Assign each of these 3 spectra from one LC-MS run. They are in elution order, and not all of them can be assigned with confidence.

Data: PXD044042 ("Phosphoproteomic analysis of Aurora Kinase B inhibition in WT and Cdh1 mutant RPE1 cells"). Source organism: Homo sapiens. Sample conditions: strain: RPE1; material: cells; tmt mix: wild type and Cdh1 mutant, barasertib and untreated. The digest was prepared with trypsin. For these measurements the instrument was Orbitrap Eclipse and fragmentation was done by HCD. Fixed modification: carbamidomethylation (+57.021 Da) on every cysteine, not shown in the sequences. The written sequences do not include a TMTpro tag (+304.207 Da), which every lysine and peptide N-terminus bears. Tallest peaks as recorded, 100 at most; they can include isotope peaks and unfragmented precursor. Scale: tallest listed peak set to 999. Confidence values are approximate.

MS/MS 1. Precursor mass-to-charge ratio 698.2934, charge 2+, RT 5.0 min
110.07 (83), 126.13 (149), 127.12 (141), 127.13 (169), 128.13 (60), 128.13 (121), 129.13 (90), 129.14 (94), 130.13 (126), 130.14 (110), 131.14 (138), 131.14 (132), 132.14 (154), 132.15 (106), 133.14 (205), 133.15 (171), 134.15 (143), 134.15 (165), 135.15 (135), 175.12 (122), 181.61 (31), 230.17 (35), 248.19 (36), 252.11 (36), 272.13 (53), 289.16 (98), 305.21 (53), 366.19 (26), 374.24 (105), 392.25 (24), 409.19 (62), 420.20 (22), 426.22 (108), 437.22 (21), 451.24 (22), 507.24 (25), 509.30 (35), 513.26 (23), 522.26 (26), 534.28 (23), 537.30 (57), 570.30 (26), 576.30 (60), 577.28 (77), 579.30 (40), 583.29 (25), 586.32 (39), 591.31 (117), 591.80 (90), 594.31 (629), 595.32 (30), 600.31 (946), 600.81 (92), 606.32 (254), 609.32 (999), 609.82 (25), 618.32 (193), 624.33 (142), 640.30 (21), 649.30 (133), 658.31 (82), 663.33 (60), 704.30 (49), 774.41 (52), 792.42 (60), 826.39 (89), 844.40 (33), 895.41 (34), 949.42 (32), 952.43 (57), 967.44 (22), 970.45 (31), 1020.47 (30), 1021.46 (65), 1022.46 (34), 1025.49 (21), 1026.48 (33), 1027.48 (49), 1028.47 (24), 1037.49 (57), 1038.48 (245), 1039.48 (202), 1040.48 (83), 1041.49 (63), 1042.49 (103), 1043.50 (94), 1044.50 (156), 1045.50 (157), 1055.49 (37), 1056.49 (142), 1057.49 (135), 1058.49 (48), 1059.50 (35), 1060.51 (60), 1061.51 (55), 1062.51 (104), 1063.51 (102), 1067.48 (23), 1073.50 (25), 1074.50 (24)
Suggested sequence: S[Phospho]YS[Phospho]PAHNR
Confidence: very strong, 99%
Modifications: phosphorylation on S1 and phosphorylation on S3 | Bonds covered: 4 of 7
Ion assignments: 175.12 is y1, 289.16 is y2, 426.22 is y3, 594.31 is y5, 272.13 is y2-NH3, 409.19 is y3-NH3, 577.28 is y5-NH3, 663.33 is y6-H3PO4, 826.39 is y7-H3PO4, 537.30 is b2-H3PO4, 704.30 is b3-H3PO4, 649.30 is precursor-H3PO4(2+), 420.20 is int PAHN, 110.07 is imm. H, 305.21 is intact tag, 126.13 is reporter ion, 127.12 is reporter ion, 127.13 is reporter ion, 128.13 is reporter ion, 128.13 is reporter ion, 129.13 is reporter ion, 129.14 is reporter ion, 130.13 is reporter ion, 130.14 is reporter ion, 131.14 is reporter ion, 131.14 is reporter ion, 132.14 is reporter ion, 132.15 is reporter ion, 133.14 is reporter ion, 133.15 is reporter ion, 134.15 is reporter ion, 134.15 is reporter ion, 135.15 is reporter ion, 595.32 is y5 13C

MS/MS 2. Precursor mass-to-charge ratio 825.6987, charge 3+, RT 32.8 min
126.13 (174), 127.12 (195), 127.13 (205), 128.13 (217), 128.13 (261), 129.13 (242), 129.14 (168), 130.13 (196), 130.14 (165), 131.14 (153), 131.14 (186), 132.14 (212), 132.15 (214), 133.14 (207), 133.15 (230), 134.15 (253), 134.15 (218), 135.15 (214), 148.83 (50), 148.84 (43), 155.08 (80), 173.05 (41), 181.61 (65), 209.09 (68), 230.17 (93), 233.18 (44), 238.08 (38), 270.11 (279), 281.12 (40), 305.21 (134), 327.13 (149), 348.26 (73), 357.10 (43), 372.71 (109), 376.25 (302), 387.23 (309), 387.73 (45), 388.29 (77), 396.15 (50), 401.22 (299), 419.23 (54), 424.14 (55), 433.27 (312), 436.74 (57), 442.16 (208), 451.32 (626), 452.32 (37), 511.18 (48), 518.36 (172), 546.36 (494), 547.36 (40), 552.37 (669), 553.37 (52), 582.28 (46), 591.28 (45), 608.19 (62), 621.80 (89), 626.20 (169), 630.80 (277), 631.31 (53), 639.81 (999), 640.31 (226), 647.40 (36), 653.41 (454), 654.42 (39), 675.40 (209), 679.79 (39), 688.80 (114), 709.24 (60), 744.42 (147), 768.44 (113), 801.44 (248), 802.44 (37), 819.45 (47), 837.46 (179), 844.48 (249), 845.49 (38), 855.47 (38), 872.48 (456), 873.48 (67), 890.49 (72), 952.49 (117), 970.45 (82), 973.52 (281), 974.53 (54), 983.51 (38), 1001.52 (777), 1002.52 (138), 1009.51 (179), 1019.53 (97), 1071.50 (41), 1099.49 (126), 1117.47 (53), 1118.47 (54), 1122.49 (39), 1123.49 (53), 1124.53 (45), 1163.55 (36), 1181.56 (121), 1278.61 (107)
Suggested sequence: AGLES[Phospho]GAEPGDGDS[Phospho]DTTK
Confidence: very strong, 99%
Modifications: phosphorylation on S5 and phosphorylation on S14 | Bonds covered: 10 of 17
Ion assignments: 451.32 is y1, 552.37 is y2, 653.41 is y3, 768.44 is y4, 688.80 is y10(2+), 376.25 is b1, 433.27 is b2, 546.36 is b3, 675.40 is b4, 970.45 is b7, 1099.49 is b8, 837.46 is y5-H3PO4, 419.23 is y5-H3PO4(2+), 952.49 is y6-H3PO4, 1009.51 is y7-H3PO4, 1124.53 is y8-H3PO4, 1181.56 is y9-H3PO4, 591.28 is y9-H3PO4(2+), 1278.61 is y10-H3PO4, 639.81 is y10-H3PO4(2+), 679.79 is y10-H2O(2+), 744.42 is b5-H3PO4, 801.44 is b6-H3PO4, 872.48 is b7-H3PO4, 1001.52 is b8-H3PO4, 348.26 is a1, 518.36 is a3, 647.40 is a4, 1071.50 is a8, 155.08 is int PG, 173.05 is int GD, 270.11 is int PGD, 327.13 is int PGDG, 442.16 is int PGDGD, 305.21 is intact tag, 126.13 is reporter ion, 127.12 is reporter ion, 127.13 is reporter ion, 128.13 is reporter ion, 128.13 is reporter ion, 129.13 is reporter ion, 129.14 is reporter ion, 130.13 is reporter ion, 130.14 is reporter ion, 131.14 is reporter ion, 131.14 is reporter ion, 132.14 is reporter ion, 132.15 is reporter ion, 133.14 is reporter ion, 133.15 is reporter ion, 134.15 is reporter ion, 134.15 is reporter ion, 135.15 is reporter ion, 452.32 is y1 13C, 547.36 is b3 13C, 553.37 is y2 13C, 640.31 is y10-H3PO4(2+) 13C, 654.42 is y3 13C, 802.44 is b6-H3PO4 13C, 873.48 is b7-H3PO4 13C, 1002.52 is b8-H3PO4 13C

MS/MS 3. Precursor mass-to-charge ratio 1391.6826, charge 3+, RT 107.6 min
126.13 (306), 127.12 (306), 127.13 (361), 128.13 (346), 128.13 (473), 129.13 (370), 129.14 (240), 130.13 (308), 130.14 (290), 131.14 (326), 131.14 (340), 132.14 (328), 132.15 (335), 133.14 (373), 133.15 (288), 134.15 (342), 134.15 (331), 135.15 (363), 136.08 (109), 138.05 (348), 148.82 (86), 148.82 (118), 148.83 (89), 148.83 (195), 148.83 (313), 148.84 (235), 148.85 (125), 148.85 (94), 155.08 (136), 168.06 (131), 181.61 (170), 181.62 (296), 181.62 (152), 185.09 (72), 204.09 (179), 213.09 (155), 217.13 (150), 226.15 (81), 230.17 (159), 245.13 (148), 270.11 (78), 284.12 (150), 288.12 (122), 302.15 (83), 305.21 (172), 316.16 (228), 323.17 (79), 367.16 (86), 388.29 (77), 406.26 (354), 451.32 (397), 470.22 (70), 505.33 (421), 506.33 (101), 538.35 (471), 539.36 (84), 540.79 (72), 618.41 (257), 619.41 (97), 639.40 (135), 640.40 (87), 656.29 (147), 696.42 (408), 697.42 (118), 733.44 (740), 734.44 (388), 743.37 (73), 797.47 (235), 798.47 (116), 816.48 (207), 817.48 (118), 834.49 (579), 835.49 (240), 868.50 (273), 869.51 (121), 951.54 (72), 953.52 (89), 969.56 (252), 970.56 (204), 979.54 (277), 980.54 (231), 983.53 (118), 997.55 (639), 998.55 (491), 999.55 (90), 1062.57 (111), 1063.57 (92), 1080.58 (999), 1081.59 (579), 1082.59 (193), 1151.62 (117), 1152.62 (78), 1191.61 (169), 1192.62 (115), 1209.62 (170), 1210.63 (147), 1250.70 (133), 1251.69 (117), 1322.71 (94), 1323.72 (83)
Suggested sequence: TVLDTYPGVS[Phospho]EADAGETLSSTGPFALEPDATGTSK
Confidence: weak, 40%
Not ruled out: TVLDTYPGVSEADAGETLS[Phospho]STGPFALEPDATGTSK [very weak, 20%]; TVLDTYPGVSEADAGETLSS[Phospho]TGPFALEPDATGTSK [very weak, 15%]; TVLDTYPGVSEADAGET[Phospho]LSSTGPFALEPDATGTSK [very weak, 10%]
Localization is not certain.
Ion assignments under the best match: 451.32 is y1, 538.35 is y2, 639.40 is y3, 696.42 is y4, 797.47 is y5, 868.50 is y6, 983.53 is y7, 1080.58 is y8, 540.79 is y8(2+), 1209.62 is y9, 1322.71 is y10, 406.26 is b1, 505.33 is b2, 618.41 is b3, 733.44 is b4, 834.49 is b5, 997.55 is b6, 1151.62 is b8, 1250.70 is b9, 1062.57 is y8-H2O, 1191.61 is y9-H2O, 816.48 is b5-H2O, 979.54 is b6-H2O, 969.56 is a6, 155.08 is int PG, 185.09 is int PD-CO, 213.09 is int PD, 217.13 is int PF-CO, 245.13 is int PF, 270.11 is int GET-H2O, 284.12 is int PDA, 288.12 is int GET, 302.15 is int GPF, 316.16 is int PFA, 136.08 is imm. Y, 305.21 is intact tag, 126.13 is reporter ion, 127.12 is reporter ion, 127.13 is reporter ion, 128.13 is reporter ion, 128.13 is reporter ion, 129.13 is reporter ion, 129.14 is reporter ion, 130.13 is reporter ion, 130.14 is reporter ion, 131.14 is reporter ion, 131.14 is reporter ion, 132.14 is reporter ion, 132.15 is reporter ion, 133.14 is reporter ion, 133.15 is reporter ion, 134.15 is reporter ion, 134.15 is reporter ion, 135.15 is reporter ion, 506.33 is b2 13C, 539.36 is y2 13C, 619.41 is b3 13C, 640.40 is y3 13C, 697.42 is y4 13C, 734.44 is b4 13C, 798.47 is y5 13C, 817.48 is b5-H2O 13C, 835.49 is b5 13C, 869.51 is y6 13C, 970.56 is a6 13C, 980.54 is b6-H2O 13C, 998.55 is b6 13C, 999.55 is b6 13C2, 1063.57 is y8-H2O 13C, 1081.59 is y8 13C, 1082.59 is y8 13C2, 1152.62 is b8 13C, 1192.62 is y9-H2O 13C, 1210.63 is y9 13C, 1251.69 is b9 13C, 1323.72 is y10 13C